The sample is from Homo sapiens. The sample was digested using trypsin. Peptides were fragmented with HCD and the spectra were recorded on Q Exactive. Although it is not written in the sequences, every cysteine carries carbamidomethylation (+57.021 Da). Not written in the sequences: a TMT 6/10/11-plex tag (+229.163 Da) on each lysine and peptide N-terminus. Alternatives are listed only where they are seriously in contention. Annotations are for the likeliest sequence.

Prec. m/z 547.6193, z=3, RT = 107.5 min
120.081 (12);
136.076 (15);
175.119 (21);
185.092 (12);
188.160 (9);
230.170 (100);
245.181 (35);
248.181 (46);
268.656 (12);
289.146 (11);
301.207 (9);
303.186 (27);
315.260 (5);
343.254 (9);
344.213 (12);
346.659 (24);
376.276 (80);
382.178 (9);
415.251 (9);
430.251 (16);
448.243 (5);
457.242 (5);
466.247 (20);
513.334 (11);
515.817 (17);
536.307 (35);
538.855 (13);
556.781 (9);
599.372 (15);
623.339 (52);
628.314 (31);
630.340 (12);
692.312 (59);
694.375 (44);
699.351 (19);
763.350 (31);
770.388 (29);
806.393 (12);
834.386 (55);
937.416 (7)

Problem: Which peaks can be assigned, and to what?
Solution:
mz,ion
376.28,y1 +K
536.31,y2 +C
268.66,y2^2
623.34,y3 +S
694.38,y4 +A
301.21,b1 +A
430.25,b2 +E
692.31,b4 +M[+15.9949]D
763.35,b5 +A
834.39,b6 +A
628.31,b4-CH4SO
699.35,b5-CH4SO
770.39,b6-CH4SO
806.39,a6
230.17,cleaved tag

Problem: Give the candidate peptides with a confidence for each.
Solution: AEM[+15.9949]DAAIASCK (prob. 0.99)

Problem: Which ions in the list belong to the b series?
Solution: b1, b2, b4, b5 and b6.